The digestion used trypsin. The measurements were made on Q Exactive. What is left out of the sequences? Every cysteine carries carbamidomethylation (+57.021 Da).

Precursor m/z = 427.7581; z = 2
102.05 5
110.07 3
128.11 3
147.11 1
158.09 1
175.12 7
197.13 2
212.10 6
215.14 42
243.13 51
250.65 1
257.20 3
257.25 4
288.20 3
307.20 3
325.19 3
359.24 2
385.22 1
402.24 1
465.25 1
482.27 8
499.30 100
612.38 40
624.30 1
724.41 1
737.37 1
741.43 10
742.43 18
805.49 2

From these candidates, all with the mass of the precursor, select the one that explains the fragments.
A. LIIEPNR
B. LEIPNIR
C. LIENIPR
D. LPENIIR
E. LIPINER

Choose B, LEIPNIR. Ion types: b and y; matched: 2 for A, 7 for B, 3 for C, 3 for D and 2 for E.

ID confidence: very high, 99%
Interpreted peaks: 175.12 y1, 288.20 y2, 402.24 y3, 499.30 y4, 612.38 y5, 741.43 y6, 243.13 b2, 158.09 y1-NH3, 385.22 y3-NH3, 482.27 y4-NH3, 215.14 a2, 212.10 int. PN, 325.19 int. IPN, 102.05 E immonium